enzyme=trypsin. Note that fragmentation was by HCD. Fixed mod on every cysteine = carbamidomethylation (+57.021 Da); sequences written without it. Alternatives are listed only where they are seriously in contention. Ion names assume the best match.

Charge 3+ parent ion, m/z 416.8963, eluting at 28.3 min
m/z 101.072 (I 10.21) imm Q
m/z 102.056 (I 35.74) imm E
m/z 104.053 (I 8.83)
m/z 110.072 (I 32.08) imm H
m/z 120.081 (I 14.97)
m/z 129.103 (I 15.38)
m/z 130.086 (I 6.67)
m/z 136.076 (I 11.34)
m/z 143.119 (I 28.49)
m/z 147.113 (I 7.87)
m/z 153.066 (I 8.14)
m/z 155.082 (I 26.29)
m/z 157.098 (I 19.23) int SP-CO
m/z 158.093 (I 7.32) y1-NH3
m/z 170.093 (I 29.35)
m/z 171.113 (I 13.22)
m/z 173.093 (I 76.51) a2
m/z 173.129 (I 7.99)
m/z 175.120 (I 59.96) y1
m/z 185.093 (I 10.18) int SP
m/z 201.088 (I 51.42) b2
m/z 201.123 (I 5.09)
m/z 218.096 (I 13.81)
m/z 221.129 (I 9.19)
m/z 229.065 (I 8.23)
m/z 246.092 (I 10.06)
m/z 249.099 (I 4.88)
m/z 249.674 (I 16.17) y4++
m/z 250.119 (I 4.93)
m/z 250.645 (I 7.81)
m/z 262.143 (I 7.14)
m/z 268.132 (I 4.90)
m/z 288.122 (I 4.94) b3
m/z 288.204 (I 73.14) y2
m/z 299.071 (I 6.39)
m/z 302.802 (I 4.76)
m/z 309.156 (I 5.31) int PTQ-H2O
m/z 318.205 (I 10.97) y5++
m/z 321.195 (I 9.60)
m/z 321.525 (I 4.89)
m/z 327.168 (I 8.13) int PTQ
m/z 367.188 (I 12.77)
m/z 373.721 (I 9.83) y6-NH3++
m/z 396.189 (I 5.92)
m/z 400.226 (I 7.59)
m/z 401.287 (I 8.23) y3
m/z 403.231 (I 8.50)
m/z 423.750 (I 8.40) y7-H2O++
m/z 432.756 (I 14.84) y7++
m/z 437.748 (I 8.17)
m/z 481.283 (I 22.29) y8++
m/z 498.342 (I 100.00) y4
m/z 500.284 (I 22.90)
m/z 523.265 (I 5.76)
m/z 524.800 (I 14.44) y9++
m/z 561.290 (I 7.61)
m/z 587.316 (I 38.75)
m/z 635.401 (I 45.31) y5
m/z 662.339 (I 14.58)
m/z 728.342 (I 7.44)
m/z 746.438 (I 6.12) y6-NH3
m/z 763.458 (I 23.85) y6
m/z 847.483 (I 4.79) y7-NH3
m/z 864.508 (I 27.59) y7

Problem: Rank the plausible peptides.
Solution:
* AESPTQHPLLR (confident)

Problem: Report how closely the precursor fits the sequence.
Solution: The error is +3.9 ppm relative to the theoretical m/z of 416.8947.